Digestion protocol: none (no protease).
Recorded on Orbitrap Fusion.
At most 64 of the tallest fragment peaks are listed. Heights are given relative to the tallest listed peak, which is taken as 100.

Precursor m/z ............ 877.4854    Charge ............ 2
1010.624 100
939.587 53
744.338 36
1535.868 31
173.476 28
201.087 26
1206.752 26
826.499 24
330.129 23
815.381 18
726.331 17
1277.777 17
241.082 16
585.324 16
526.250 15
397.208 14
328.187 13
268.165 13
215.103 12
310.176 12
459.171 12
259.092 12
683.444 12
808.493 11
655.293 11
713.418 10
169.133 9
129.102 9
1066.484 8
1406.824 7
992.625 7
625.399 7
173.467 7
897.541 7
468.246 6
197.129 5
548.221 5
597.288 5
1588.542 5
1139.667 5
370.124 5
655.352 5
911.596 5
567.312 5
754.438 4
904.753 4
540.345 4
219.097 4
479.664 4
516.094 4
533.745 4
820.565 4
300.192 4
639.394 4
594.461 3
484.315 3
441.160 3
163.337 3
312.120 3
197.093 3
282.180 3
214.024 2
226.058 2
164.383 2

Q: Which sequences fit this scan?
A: [Acetyl]-ATLKEKLIAPVAEEEA - very strong, 99%

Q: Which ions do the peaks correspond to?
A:
- b9, 1010.62
- b8, 939.59
- y7, 744.34
- b14, 1535.87
- y2-H2O, 201.09
- b11, 1206.75
- b7, 826.50
- y3-H2O, 330.13
- y8, 815.38
- y7-H2O, 726.33
- b12, 1277.78
- int(EE-H2O), 241.08
- b5, 585.32
- int(PVAEE), 526.25
- int(PVAE), 397.21
- b3, 328.19
- int(APV), 268.17
- b2, 215.10
- b3-H2O, 310.18
- y4-H2O, 459.17
- int(EE), 259.09
- b7-H2O, 808.49
- int(PVAEEE), 655.29
- b6, 713.42
- int(PV-CO), 169.13
- b13, 1406.82
- int(PV), 197.13
- y5, 548.22
- a8, 911.60
- b5-H2O, 567.31
- y2, 219.10
- a3, 300.19
- b12++, 639.39
- int(EKLI), 484.32
- b2-H2O, 197.09
- int(IAP), 282.18

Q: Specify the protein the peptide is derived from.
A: L-lactate dehydrogenase B chain (LDHB, P07195), residues 2 to 17.